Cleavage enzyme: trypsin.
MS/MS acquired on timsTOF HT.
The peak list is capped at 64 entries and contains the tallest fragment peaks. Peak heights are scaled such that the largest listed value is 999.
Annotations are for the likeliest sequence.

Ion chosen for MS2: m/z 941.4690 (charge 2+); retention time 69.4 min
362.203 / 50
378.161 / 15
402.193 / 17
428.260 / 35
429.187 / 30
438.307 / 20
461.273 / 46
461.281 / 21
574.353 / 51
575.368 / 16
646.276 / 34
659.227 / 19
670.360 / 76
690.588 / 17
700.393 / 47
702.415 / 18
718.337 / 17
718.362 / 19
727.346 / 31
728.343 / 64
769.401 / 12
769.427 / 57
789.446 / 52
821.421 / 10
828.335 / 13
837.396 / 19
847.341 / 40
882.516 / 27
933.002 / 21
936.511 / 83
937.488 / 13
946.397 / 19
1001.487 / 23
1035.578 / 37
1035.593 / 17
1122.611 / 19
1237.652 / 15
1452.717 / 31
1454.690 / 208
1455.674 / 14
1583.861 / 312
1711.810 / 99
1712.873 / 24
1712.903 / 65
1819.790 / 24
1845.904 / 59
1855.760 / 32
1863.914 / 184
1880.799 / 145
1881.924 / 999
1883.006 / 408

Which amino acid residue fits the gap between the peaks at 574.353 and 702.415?
They sit 128.062 apart, and that matches glutamine (Q) (residue mass 128.059).

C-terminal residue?
The residue is lysine (K).

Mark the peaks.
362.203,y3
461.273,y4
574.353,y5
702.415,y6
789.446,y7
936.511,y8
1035.578,y9
1122.611,y10
1452.717,y14
1711.810,y17
847.341,b10
946.397,b11
718.362,y14-NH3^2
1881.924,precursor

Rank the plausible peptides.
- AVDGSTDGGSVFSQLVQSK	very strong, 99%

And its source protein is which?
Capsid and scaffold protein (A0A6M4B771, Pseudomonas phage), residues 326 to 344.

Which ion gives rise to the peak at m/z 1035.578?
The peak at m/z 1035.578 belongs to y9, i.e. the last 9 residues (VFSQLVQSK), charge 1+.

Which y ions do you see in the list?
y3, y4, y5, y6, y7, y8, y9, y10, y14 and y17.

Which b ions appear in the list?
b10 and b11.